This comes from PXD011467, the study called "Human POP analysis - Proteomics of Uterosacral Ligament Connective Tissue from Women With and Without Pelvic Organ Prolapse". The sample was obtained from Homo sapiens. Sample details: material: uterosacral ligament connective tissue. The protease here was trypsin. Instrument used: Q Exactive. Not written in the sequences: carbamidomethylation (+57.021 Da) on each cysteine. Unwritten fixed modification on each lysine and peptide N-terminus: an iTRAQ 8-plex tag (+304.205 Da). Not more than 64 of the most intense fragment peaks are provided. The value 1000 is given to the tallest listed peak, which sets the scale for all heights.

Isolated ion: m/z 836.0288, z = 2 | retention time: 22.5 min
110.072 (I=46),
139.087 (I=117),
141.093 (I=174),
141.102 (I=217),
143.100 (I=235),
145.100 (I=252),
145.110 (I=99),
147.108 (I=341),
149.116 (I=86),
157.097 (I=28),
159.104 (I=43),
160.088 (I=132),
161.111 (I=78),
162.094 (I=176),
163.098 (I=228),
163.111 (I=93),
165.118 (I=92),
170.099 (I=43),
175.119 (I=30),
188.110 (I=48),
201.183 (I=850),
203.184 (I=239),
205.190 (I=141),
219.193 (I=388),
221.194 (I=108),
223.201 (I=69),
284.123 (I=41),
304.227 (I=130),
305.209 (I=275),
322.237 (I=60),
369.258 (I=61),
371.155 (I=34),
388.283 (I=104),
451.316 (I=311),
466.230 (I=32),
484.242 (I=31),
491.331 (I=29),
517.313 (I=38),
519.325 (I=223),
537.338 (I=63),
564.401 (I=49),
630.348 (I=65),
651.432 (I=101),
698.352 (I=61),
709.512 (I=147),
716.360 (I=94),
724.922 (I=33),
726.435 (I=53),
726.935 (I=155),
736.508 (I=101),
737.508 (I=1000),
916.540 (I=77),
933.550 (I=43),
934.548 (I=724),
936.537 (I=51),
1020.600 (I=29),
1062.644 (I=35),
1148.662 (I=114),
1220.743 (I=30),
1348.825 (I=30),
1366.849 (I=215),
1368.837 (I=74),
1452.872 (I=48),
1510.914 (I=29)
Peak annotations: 451.32 y1 +K, 564.40 y2 +L, 651.43 y3 +S, 934.55 y6 +PGE, 737.51 b1 +K, 1220.74 b6, 916.54 y6-H2O, 709.51 a1, 284.12 internal PGE, 371.16 internal PGES, 484.24 internal PGESL, 305.21 whole tag
Top hit: KPGESLK
Reliability: 0.85
Alternatives: none of these (prob. 0.15)
PTMs: only the fixed ones; Calculated monoisotopic mass: 1670.0495 Da; Error: -3.8 ppm; Intensity explained: 31%; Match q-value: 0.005; Residues the ladder does not order: P2-E4